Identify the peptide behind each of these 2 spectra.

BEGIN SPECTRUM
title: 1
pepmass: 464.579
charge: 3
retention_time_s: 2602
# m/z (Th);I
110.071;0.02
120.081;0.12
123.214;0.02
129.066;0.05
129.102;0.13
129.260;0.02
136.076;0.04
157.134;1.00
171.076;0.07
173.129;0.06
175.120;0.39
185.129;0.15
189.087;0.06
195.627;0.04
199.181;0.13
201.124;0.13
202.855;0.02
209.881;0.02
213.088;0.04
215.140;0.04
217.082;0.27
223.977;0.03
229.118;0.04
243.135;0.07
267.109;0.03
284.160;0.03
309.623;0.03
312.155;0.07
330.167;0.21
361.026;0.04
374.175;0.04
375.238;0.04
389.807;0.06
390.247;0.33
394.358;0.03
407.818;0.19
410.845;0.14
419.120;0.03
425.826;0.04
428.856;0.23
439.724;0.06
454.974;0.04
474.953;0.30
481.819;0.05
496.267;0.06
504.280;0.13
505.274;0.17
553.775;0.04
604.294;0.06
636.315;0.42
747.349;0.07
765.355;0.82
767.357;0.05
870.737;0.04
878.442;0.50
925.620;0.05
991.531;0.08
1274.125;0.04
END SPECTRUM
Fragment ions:
157.134 → a2
175.120 → y1
185.129 → b2
189.087 → int. TD-CO
195.627 → y3++
201.124 → int. DI-CO
215.140 → int. IT
217.082 → int. TD
229.118 → int. DI
243.135 → int. IE
312.155 → int. ITD-H2O
330.167 → int. ITD
374.175 → y6-H2O++
390.247 → y3
439.724 → y7++
496.267 → y8++
505.274 → y4
553.775 → y9++
636.315 → y5
747.349 → y6-H2O
765.355 → y6
878.442 → y7
991.531 → y8
Likeliest peptide: AITDIIEMDSKR (near certain, 99%)

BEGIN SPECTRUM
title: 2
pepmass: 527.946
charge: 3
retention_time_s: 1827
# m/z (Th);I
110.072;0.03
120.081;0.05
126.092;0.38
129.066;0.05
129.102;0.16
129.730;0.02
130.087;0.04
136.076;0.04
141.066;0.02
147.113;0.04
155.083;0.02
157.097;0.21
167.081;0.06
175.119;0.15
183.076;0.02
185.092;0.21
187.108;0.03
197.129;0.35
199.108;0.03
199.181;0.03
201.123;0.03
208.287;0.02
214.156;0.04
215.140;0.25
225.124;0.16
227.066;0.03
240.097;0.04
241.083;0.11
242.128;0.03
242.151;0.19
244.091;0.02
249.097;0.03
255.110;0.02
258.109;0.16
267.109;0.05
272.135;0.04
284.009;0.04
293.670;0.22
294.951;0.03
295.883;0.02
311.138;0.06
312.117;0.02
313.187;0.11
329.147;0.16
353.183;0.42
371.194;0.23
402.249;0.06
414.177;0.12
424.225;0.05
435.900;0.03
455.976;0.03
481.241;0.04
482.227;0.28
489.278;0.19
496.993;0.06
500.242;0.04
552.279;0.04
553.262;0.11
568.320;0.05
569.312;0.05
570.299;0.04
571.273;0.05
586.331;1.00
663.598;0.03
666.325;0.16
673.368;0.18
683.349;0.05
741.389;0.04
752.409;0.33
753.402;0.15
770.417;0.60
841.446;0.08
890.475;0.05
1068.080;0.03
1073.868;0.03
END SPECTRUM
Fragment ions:
126.092 → imm K(ac)-NH3
157.097 → int. PS-CO
167.081 → int. PS-H2O
175.119 → y1
185.092 → int. PS
201.123 → int. SI
214.156 → int. IQ-CO
215.140 → a2
225.124 → b2-H2O
240.097 → int. QE-H2O
242.151 → int. IQ
258.109 → int. QE
272.135 → y2-NH3
293.670 → y5++
311.138 → int. QEA-H2O
313.187 → int. AK(+42.01)A
329.147 → int. QEA
353.183 → b3-H2O
371.194 → b3
402.249 → y3
482.227 → b4-H2O
489.278 → y4
500.242 → b4
553.262 → b5-H2O
568.320 → y5-H2O
569.312 → y5-NH3
571.273 → b5
586.331 → y5
673.368 → y6
741.389 → b6
752.409 → y7-H2O
753.402 → y7-NH3
770.417 → y7
841.446 → y8
Likeliest peptide: EIQEAK(+42.01)APSPSINR (near certain, 99%)

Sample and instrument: Sample organism: Homo sapiens. Protease for the digest: trypsin. The peptide ions were fragmented by HCD.